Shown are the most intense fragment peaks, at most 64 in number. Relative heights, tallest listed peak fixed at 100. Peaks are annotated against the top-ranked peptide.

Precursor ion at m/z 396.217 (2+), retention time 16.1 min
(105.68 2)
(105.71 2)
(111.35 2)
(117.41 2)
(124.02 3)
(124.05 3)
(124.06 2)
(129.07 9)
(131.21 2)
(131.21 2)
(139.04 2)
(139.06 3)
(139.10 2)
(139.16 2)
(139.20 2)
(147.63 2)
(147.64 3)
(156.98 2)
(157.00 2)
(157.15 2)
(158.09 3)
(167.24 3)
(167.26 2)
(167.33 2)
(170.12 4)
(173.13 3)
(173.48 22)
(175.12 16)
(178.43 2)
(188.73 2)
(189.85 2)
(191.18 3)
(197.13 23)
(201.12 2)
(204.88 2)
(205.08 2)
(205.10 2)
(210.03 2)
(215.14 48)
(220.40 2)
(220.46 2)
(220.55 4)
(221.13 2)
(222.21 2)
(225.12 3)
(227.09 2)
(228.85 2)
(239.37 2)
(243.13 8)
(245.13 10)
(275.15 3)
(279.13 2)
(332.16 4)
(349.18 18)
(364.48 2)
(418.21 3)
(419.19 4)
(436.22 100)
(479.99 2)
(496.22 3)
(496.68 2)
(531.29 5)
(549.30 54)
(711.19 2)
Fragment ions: 175.12 -> y1; 349.18 -> y3; 436.22 -> y4; 549.30 -> y5; 275.15 -> y5^2; 243.13 -> b2; 158.09 -> y1-NH3; 245.13 -> y2-NH3; 332.16 -> y3-NH3; 418.21 -> y4-H2O; 419.19 -> y4-NH3; 531.29 -> y5-H2O; 225.12 -> b2-H2O; 215.14 -> a2; 173.13 -> int IS-CO; 201.12 -> int IS
First choice: EIISSSR
Assignment confidence: strong
Theoretical neutral mass: 790.4185 Da | Source protein: Bifunctional chorismate mutase/prephenate dehydratase (DVU_0462, Q72EV6) | Precursor neutral mass: 790.419 Da | Order not shown by the fragments: E1-I2

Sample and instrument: Species sampled: Nitratidesulfovibrio vulgaris str. Hildenborough. Experimental condition: strain: Hildenborough DSM 644; material: whole cell pellet; treatment: no sulfamethoxazole; dose: 0 µM; medium: hydrogen, acetate, sulfate; time: day 31, late stationary phase; extract: tryptic digest of crude extract. Proteins were digested with trypsin. Spectra were acquired by HCD fragmentation; the instrument was Orbitrap Fusion.